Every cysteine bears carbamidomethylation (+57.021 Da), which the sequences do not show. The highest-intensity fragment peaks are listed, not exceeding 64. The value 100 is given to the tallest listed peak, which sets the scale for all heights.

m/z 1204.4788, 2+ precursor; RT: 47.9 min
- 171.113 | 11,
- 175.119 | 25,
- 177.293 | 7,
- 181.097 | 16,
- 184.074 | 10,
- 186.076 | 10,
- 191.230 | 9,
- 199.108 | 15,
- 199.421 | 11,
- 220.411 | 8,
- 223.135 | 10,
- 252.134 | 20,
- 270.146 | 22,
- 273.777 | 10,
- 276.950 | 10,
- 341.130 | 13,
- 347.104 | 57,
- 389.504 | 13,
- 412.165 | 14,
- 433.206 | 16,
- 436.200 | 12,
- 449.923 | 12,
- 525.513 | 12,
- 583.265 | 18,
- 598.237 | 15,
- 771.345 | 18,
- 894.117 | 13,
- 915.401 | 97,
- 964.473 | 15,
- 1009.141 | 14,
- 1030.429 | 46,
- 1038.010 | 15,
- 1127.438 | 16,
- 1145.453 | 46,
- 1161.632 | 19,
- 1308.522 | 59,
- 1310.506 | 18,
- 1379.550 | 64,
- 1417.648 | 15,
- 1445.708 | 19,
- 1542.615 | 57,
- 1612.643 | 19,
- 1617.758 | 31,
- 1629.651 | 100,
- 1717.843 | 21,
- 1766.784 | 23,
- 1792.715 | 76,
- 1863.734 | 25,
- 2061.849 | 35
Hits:
  DACPTAYSYAYDDGSSTFTCR (almost certain, 99%)
Modifications: only the fixed ones | Molecular formula: C101H142N26O39S2 | Calculated monoisotopic mass: 2406.9369 Da | Precursor error: +2.6 ppm | Matched intensity: 72% | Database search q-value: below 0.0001 | Measured neutral mass: 2406.943 Da | Stretches of unproven order: D1-C3, P4-T5, G14-S15, S16-T17, T19-C20
Ion assignments: 171.113 internal PT-CO, 175.119 y1+, 181.097 internal PT-H2O, 199.108 internal PT, 252.134 internal PTA-H2O, 270.146 internal PTA, 347.104 b3+, 433.206 internal PTAY, 436.200 y3+, 583.265 y4+, 598.237 b6-H2O+, 771.345 y6+, 915.401 y8+, 1030.429 y9+, 1127.438 y10-H2O+, 1145.453 y10+, 1308.522 y11+, 1379.550 y12+, 1542.615 y13+, 1612.643 y14-NH3+, 1629.651 y14+, 1792.715 y15+, 1863.734 y16+, 2061.849 y18+

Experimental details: Proteins were subjected to digestion with trypsin. Fragmentation used: HCD.